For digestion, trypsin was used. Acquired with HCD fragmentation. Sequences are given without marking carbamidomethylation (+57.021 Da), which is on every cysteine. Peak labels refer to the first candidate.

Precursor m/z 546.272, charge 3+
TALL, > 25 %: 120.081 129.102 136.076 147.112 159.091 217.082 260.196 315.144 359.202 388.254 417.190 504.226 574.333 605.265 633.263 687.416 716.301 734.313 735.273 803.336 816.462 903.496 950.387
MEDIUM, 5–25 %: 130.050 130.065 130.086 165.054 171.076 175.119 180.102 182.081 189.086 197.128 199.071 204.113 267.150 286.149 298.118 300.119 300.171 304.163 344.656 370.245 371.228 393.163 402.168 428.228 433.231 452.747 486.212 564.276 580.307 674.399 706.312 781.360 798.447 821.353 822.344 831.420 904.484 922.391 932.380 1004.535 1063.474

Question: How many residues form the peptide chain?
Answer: Number of residues: 13.

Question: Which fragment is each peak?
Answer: 147.112 y1 +K | 260.196 y2 +I | 388.254 y3 +Q | 574.333 y4 +W | 687.416 y5 +L | 816.462 y6 +E | 903.496 y7 +S | 1004.535 y8 +T | 286.149 b2 +RE | 417.190 b3 +M | 504.226 b4 +S | 633.263 b5 +E | 734.313 b6 +T | 821.353 b7 +S | 950.387 b8 +E | 1063.474 b9 +L | 129.102 y1-H2O | 130.086 y1-NH3 | 370.245 y3-H2O | 371.228 y3-NH3 | 798.447 y6-H2O | 486.212 b4-H2O | 716.301 b6-H2O | 803.336 b7-H2O | 402.168 b7-H2O^2 | 932.380 b8-H2O | 706.312 a6 | 922.391 a8 | 171.076 TS-H2O internal | 189.086 TS internal | 199.071 SE-H2O internal | 217.082 SE internal | 300.171 LW internal | 315.144 WQ internal | 428.228 LWQ internal | 159.091 immonium W

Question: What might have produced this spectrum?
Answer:
1. REMSETSELWQIK (very strong, 99%)

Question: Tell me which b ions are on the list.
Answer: b2, b3, b4, b5, b6, b7, b8 and b9.

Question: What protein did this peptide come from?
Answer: Anaphase-promoting complex subunit 1 (ANAPC1, Q9H1A4), residues 1803 to 1815.

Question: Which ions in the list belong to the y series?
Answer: y1, y2, y3, y4, y5, y6, y7 and y8.